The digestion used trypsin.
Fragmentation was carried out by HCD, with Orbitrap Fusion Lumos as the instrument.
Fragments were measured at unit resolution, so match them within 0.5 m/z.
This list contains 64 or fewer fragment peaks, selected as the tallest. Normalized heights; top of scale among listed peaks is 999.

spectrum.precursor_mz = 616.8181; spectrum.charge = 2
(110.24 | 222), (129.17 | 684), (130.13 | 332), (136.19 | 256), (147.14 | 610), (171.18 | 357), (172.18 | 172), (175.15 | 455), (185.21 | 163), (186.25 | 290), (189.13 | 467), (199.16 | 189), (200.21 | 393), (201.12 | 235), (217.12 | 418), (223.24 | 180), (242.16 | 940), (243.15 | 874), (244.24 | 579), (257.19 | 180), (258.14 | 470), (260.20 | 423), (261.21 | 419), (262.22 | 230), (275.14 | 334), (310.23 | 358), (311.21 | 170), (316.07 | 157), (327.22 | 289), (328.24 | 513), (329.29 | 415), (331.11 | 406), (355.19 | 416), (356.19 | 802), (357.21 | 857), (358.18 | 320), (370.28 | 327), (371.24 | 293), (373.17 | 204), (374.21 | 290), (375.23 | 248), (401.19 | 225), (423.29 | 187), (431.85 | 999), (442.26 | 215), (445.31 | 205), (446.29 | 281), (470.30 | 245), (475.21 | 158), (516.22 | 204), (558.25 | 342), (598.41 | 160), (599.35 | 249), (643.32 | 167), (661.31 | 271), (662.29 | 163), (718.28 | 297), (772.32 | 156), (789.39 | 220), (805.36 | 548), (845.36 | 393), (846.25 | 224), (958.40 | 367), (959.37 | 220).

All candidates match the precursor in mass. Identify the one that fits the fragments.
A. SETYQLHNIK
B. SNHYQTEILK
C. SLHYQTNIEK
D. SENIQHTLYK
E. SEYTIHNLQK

(D)

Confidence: confident
What each peak is:
147.14  y1
310.23  y2
423.29  y3
661.31  y5
789.39  y6
217.12  b2
331.11  b3
129.17  y1-18
643.32  y5-18
199.16  b2-18
189.13  a2
110.24  H immonium
136.19  Y immonium